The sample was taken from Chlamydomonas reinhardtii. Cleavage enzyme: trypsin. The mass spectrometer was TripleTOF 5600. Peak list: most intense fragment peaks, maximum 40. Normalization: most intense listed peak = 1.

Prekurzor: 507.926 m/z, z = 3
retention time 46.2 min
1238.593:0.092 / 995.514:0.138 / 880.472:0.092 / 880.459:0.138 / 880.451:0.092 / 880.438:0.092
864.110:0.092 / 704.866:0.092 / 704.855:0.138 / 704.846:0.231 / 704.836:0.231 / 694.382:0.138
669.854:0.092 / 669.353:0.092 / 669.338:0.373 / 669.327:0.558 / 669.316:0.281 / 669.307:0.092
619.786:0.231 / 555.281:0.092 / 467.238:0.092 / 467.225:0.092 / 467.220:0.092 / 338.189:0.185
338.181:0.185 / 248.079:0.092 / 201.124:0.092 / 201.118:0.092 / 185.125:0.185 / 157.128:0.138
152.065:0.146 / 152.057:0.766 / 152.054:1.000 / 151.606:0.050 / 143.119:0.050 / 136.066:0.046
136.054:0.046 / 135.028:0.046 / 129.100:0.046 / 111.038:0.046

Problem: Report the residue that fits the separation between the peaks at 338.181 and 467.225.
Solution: Gap: 129.044 | Match: glutamate (E) | Residue mass: 129.043

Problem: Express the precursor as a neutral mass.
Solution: 1520.756 Da = 3 × (m/z − 1.00728).

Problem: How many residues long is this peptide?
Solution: 13 amino acid residues.

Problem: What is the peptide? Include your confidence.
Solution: IAVENDGEKVEYR (secure)

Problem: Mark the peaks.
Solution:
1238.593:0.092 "unknown" / 995.514:0.138 "unknown" / 880.472:0.092 "unknown" / 880.459:0.138 "unknown" / 880.451:0.092 "y7" / 880.438:0.092 "unknown"
864.110:0.092 "unknown" / 704.866:0.092 "unknown" / 704.855:0.138 "unknown" / 704.846:0.231 "unknown" / 704.836:0.231 "y12^2" / 694.382:0.138 "y5"
669.854:0.092 "unknown" / 669.353:0.092 "unknown" / 669.338:0.373 "unknown" / 669.327:0.558 "unknown" / 669.316:0.281 "y11^2" / 669.307:0.092 "unknown"
619.786:0.231 "y10^2" / 555.281:0.092 "unknown" / 467.238:0.092 "unknown" / 467.225:0.092 "y3" / 467.220:0.092 "unknown" / 338.189:0.185 "unknown"
338.181:0.185 "y2" / 248.079:0.092 "unknown" / 201.124:0.092 "unknown" / 201.118:0.092 "unknown" / 185.125:0.185 "b2" / 157.128:0.138 "unknown"
152.065:0.146 "unknown" / 152.057:0.766 "unknown" / 152.054:1.000 "unknown" / 151.606:0.050 "unknown" / 143.119:0.050 "unknown" / 136.066:0.046 "unknown"
136.054:0.046 "unknown" / 135.028:0.046 "unknown" / 129.100:0.046 "unknown" / 111.038:0.046 "unknown"

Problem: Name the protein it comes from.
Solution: rRNA 2'-O-methyltransferase fibrillarin (CHLRE_02g077300v5, A8IA86), residues 117 to 129.

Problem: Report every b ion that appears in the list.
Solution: b2.